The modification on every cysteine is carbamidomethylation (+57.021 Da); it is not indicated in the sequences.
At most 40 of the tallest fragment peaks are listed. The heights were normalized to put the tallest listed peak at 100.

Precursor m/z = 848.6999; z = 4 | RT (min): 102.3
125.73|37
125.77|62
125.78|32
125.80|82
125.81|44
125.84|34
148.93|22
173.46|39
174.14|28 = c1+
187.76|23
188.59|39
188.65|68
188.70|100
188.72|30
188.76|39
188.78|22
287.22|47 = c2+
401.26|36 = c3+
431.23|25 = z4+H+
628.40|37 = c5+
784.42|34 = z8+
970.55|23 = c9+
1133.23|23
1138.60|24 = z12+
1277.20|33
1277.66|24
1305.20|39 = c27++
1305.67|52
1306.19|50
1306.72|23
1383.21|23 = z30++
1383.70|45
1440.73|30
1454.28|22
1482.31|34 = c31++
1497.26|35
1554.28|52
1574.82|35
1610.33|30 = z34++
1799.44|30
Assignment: RLNNLSPASHLASSSPPPGLPSGLPSGLPSGSPSR - low
Observed mass: 3390.770 Da

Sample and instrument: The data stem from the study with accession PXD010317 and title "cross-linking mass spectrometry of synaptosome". The origin of the sample is Mus musculus. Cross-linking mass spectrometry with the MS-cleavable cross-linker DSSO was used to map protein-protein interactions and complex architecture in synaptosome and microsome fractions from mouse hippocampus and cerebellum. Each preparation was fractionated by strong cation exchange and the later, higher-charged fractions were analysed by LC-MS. Enzyme: trypsin. Instrument used: LTQ Orbitrap Elite. Fragmentation used: ETD.